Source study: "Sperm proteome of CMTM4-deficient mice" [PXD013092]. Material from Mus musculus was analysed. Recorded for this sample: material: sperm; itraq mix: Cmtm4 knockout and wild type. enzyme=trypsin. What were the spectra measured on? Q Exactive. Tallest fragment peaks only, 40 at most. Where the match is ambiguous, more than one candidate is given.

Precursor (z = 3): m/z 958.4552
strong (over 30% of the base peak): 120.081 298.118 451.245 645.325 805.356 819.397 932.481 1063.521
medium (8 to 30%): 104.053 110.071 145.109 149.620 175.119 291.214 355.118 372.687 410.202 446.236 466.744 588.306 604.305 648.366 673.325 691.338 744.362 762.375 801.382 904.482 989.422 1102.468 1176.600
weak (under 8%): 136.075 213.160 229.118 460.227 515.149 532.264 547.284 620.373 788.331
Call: [+144.1021]-VSDTGSAGLMLVEFFAPW[+15.9949]C[+57.0215]GHC[+57.0215]K[+144.1021] [0.75]; alternatively [+144.1021]-VSDTGSAGLMLVEFFAP[+15.9949]WC[+57.0215]GHC[+57.0215]K[+144.1021] [0.15]; alternatively [+144.1021]-VSDTGSAGLM[+15.9949]LVEFFAPWC[+57.0215]GHC[+57.0215]K[+144.1021] [0.05]
The peaks do not settle the modification site.
Interpreted peaks (top candidate): 104.053 is immonium M, 110.071 is immonium H, 120.081 is immonium F, 145.109 is whole tag, 213.160 is int LV, 229.118 is int VE, 291.214 is y1, 355.118 is int C[+57.0215]GH, 446.236 is b3, 451.245 is y2, 515.149 is int C[+57.0215]GHC[+57.0215], 547.284 is b4, 588.306 is y3, 604.305 is b5, 645.325 is y4, 673.325 is b6-H2O, 691.338 is b6, 744.362 is b7-H2O, 762.375 is b7, 788.331 is y5-NH3, 801.382 is b8-H2O, 805.356 is y5, 819.397 is b8, 904.482 is a9, 932.481 is b9, 1063.521 is b10, 1176.600 is b11